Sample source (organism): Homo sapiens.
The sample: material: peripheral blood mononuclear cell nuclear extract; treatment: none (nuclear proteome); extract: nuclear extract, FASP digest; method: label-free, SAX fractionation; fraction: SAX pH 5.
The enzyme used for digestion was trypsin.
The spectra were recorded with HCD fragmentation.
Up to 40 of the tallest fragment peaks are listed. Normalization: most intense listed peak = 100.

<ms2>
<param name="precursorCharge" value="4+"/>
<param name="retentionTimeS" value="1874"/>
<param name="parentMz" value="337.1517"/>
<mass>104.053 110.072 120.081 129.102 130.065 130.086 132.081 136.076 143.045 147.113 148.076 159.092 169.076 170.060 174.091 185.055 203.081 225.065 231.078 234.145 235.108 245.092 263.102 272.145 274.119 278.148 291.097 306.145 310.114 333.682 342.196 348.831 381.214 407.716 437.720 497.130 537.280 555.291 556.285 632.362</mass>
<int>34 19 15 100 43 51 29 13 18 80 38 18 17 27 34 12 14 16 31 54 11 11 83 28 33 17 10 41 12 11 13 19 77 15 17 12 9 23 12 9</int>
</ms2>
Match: DWDDMKGDHVK
Conf.: 99%
Runners-up: none found
Modified residues: none
Calculated mass: 1344.5769 Da
Precursor error: +0.6 ppm
Matched intensity: 43%
Cleavages seen: 5 of 10
Fragment annotation:
- 129.102: y1-H2O
- 147.113: y1
- 130.086: y1-NH3
- 104.053: M immonium
- 274.119: a2
- 272.145: y7^3
- 555.291: y5
- 348.831: y9^3
- 110.072: H immonium
- 159.092: W immonium
- 278.148: y5^2
- 407.716: y7^2
- 342.196: y6^2
- 310.114: internal GDH
- 333.682: y6-NH3^2
- 537.280: y5-H2O